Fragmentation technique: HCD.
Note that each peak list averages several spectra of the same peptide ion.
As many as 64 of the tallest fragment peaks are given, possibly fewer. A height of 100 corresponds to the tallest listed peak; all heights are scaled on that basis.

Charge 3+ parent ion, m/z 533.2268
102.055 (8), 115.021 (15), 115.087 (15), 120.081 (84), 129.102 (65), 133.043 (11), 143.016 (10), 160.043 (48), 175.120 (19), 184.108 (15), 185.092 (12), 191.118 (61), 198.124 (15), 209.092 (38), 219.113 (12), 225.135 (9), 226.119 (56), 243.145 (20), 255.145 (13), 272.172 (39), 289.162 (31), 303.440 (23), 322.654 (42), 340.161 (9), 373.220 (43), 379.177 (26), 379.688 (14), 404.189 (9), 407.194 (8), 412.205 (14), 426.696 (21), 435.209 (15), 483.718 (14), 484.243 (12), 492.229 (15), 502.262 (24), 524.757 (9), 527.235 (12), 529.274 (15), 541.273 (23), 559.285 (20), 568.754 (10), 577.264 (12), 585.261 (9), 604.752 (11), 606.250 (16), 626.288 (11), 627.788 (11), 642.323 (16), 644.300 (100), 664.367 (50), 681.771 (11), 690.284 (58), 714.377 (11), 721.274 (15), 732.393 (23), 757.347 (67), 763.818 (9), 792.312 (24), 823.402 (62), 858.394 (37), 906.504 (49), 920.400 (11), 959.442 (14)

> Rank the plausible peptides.
AFGNC[Carbamidomethyl]QKADSDDNR (almost certain, 99%)

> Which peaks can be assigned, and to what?
F immonium 120.081 | C(cam) immonium 133.043 | y1 175.120 | a2 191.118 | b2 219.113 | y2 289.162 | y3 404.189 | y10^2 604.752 | y5 606.250 | y12-NH3^2 681.771 | y12^2 690.284 | y6 721.274 | y13^2 763.818 | y7 792.312 | y8 920.400

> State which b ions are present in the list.
b2.

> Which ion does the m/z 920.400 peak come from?
mz=920.400; ion=y8; description=the last 8 residues (KADSDDNR), charge 1+